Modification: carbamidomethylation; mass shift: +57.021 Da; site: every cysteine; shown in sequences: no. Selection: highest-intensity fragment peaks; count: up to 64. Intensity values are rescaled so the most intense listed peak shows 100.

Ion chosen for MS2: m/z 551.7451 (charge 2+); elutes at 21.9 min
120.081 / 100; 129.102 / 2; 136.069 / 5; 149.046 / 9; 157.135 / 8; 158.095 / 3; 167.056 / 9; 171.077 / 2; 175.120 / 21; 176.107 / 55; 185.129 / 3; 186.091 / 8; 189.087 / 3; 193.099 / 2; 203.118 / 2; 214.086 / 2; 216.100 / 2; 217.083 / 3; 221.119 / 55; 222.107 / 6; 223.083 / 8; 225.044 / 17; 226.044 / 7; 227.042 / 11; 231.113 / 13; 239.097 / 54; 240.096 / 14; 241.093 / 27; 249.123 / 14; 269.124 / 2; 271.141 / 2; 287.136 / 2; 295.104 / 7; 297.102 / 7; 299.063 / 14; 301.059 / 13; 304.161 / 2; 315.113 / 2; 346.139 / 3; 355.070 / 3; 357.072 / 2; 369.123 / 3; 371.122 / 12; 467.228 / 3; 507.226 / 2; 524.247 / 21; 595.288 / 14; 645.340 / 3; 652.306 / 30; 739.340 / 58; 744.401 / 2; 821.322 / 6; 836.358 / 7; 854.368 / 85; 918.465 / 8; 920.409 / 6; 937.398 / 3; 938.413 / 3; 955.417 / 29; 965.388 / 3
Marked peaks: [(175.120, "y(1) +R"), (304.161, "y(2) +E"), (467.228, "y(3) +Y"), (524.247, "y(4) +G"), (595.288, "y(5) +A"), (652.306, "y(6) +G"), (739.340, "y(7) +S"), (854.368, "y(8) +D"), (955.417, "y(9) +T"), (249.123, "b(2) +FT"), (158.095, "y(1)-NH3"), (287.136, "y(2)-NH3"), (507.226, "y(4)-NH3"), (836.358, "y(8)-H2O"), (937.398, "y(9)-H2O"), (231.113, "b(2)-H2O"), (346.139, "b(3)-H2O"), (189.087, "internal-TD-CO"), (216.100, "internal-SGA"), (217.083, "internal-TD"), (120.081, "imm. F")]
Peptide: FTDSGAGYER, very high
Modifications: none; Matched intensity: 51%; Protein: Potassium channel domain-containing protein (BruAb1_1368, Q57CD5); Order taken from the database: none

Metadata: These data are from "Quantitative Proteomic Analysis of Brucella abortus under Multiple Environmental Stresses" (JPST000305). The sample material stems from Brucella abortus. Sample details: strain: 104-M; material: cells. Proteins were proteolysed with trypsin. Acquisition instrument: Q Exactive.